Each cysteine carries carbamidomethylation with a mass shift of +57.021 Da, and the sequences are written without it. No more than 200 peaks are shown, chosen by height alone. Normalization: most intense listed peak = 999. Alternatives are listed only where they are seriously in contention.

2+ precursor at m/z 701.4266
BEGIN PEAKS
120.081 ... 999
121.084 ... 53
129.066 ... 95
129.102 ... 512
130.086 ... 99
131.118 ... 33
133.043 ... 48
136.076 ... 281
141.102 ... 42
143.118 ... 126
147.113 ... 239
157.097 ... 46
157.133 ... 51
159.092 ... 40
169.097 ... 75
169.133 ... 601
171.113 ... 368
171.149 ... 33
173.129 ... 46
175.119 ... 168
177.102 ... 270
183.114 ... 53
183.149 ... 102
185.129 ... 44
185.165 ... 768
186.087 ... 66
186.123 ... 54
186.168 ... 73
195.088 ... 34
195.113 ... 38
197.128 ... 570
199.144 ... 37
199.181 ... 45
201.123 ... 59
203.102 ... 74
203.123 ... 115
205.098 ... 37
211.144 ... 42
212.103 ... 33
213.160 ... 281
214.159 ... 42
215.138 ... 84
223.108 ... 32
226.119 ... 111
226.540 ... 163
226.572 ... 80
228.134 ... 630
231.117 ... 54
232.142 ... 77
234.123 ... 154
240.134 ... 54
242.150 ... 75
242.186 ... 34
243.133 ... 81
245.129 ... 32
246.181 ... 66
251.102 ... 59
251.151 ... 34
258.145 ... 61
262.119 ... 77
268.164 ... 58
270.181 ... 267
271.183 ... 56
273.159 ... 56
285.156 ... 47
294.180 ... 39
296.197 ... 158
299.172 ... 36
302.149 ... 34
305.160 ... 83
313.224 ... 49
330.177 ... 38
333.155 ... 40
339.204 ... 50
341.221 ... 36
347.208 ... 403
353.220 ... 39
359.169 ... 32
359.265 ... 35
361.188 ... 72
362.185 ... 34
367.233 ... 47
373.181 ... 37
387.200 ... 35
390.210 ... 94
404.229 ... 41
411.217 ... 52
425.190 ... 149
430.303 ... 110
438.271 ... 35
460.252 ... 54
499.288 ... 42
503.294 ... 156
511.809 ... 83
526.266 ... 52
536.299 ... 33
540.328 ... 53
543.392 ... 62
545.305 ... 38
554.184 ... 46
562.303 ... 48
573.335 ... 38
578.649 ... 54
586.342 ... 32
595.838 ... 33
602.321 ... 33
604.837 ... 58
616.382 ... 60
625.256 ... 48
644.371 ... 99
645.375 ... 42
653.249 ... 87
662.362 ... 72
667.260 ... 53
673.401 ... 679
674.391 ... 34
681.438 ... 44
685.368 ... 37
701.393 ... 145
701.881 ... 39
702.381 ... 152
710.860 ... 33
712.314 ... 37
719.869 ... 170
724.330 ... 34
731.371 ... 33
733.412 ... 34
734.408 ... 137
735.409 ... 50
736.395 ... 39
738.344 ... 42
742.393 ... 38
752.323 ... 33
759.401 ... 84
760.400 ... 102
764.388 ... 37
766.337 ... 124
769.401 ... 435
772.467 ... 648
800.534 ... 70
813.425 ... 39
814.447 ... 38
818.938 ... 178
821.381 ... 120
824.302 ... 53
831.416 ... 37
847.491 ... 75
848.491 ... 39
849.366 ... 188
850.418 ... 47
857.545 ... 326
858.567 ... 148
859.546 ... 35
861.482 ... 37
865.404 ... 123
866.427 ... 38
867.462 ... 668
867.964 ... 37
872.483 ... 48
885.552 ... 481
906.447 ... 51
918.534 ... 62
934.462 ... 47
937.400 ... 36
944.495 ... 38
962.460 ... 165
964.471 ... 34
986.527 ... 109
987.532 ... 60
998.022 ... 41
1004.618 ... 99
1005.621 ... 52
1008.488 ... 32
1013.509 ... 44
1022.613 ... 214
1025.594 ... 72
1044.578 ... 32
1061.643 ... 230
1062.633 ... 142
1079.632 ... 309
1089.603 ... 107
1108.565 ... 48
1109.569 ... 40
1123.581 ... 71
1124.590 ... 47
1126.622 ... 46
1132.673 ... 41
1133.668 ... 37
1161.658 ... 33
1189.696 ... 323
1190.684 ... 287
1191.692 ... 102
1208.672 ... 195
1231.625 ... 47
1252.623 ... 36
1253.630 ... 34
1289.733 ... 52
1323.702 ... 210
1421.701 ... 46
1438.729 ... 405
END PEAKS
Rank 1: IVGAGFGGSIIALVK
Reliability: secure
Modified residues: none; Formula: C66H112N16O17; Monoisotopic mass: 1400.8391 Da; Intensity explained: 27%; Cleavages seen: 11 of 14; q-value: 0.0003; Protein's organism: Fervidobacterium pennivorans; Neutral mass: 1400.839 Da
Fragment ions: 147.113 y1 | 246.181 y2 | 359.265 y3 | 430.303 y4 | 543.392 y5 | 800.534 y8 | 857.545 y9 | 1004.618 y10 | 1061.643 y11 | 1132.673 y12 | 1189.696 y13 | 213.160 b2 | 270.181 b3 | 341.221 b4 | 545.305 b6 | 602.321 b7 | 129.102 y1-18 | 130.086 y1-17 | 586.342 y13-18^2 | 1025.594 b12-18 | 185.165 a2 | 242.186 a3 | 313.224 a4 | 186.087 internal GAG | 228.134 internal VGA | 240.134 internal GSI-18 | 258.145 internal GSI | 262.119 internal GFG | 285.156 internal VGAG | 333.155 internal GAGF | 120.081 imm F | 121.084 imm F isotope | 186.168 a2 isotope | 271.183 b3 isotope | 1005.621 y10 isotope | 1133.668 y12 isotope

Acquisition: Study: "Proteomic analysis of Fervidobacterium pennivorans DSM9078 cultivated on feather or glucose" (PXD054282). The sample comes from Fervidobacterium pennivorans DSM 9078. Sample conditions: strain: DSM 9078; genome: CP003260. Protein digestion was performed with trypsin. Mass spectrometer: Orbitrap Exploris 480.